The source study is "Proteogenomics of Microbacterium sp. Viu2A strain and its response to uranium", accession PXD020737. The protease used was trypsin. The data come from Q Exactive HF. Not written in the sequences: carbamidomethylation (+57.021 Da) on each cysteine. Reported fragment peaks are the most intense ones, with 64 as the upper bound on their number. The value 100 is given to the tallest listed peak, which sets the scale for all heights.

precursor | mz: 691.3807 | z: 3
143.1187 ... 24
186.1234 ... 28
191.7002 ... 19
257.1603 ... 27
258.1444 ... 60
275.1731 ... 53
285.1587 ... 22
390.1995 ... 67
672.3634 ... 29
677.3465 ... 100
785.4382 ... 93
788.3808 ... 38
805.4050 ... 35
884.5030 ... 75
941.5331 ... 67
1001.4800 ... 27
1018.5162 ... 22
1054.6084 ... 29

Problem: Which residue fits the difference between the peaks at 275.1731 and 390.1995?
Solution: The spacing comes out at 115.0264. That corresponds to aspartate (D), residue mass 115.0269.

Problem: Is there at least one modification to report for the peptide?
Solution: Nope.

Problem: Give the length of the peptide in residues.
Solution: 19 residues long.

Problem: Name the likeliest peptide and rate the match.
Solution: KLTAEELVGLNVQSTVDQK
Conf.: 99%
Not ruled out: none

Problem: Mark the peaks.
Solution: 257.1603 (y2-H2O+) | 258.1444 (y2-NH3+) | 275.1731 (y2+) | 390.1995 (y3+) | 672.3634 (b6+) | 677.3465 (y6+) | 785.4382 (b7+) | 788.3808 (y7-NH3+) | 805.4050 (y7+) | 884.5030 (b8+) | 941.5331 (b9+) | 1001.4800 (y9-NH3+) | 1018.5162 (y9+) | 1054.6084 (b10+)

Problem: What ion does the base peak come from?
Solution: m/z 677.3465 is due to y6+, that is, the last 6 residues (STVDQK), charge 1+.

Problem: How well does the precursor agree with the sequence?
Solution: The theoretical m/z is 691.3793, which gives an error of +2.0 ppm.